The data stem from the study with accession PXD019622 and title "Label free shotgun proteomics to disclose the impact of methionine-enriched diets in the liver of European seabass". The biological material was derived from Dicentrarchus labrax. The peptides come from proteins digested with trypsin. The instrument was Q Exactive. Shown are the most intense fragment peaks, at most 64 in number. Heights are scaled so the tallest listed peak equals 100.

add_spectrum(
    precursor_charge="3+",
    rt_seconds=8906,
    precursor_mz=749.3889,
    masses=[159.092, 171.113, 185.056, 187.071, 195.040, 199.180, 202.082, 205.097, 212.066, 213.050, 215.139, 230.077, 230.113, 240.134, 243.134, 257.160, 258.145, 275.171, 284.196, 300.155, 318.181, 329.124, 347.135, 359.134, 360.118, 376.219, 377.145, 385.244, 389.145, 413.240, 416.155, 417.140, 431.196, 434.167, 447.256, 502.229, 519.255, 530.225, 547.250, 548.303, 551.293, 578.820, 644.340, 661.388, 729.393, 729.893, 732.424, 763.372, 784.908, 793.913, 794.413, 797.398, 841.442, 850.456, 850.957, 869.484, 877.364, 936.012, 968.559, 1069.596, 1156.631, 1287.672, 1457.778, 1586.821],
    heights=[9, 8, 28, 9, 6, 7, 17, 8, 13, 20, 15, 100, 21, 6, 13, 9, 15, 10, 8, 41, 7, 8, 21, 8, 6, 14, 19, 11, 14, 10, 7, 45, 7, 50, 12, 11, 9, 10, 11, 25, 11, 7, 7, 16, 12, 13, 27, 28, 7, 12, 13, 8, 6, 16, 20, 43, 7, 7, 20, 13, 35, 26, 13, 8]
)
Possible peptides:
#1 DNFGIIEGLMSTVHAITATQK	almost certain, 99%
Chemical formula: C98H160N26O32S; Precursor mass error: +1.6 ppm; Intensity explained: 82%; Bond coverage: 17 of 20; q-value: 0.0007
Annotation: 171.113 (internal-GI), 187.071 (internal-EG), 202.082 (a2), 205.097 (internal-FG), 212.066 (b2-H2O), 213.050 (b2-NH3), 215.139 (internal-IT), 230.077 (b2), 230.113 (internal-TQ), 243.134 (internal-IE), 257.160 (y2-H2O), 258.145 (y2-NH3), 275.171 (y2), 284.196 (internal-GII), 300.155 (internal-IEG), 318.181 (internal-FGI), 359.134 (b3-H2O), 360.118 (b3-NH3), 376.219 (y3), 377.145 (b3), 413.240 (internal-GIIE), 416.155 (b4-H2O), 417.140 (b4-NH3), 431.196 (internal-EGLM), 434.167 (b4), 447.256 (y4), 519.255 (a5), 530.225 (b5-NH3), 547.250 (b5), 548.303 (y5), 578.820 (y11 2+), 644.340 (y12 2+), 661.388 (y6), 729.393 (y14 2+), 729.893 (y14 2+ 13C), 732.424 (y7), 784.908 (y15-H2O 2+), 793.913 (y15 2+), 794.413 (y15 2+ 13C), 841.442 (y16-H2O 2+), 850.456 (y16 2+), 850.957 (y16 2+ 13C), 869.484 (y8), 968.559 (y9), 1069.596 (y10), 1156.631 (y11), 1287.672 (y12), 1457.778 (y14), 1586.821 (y15)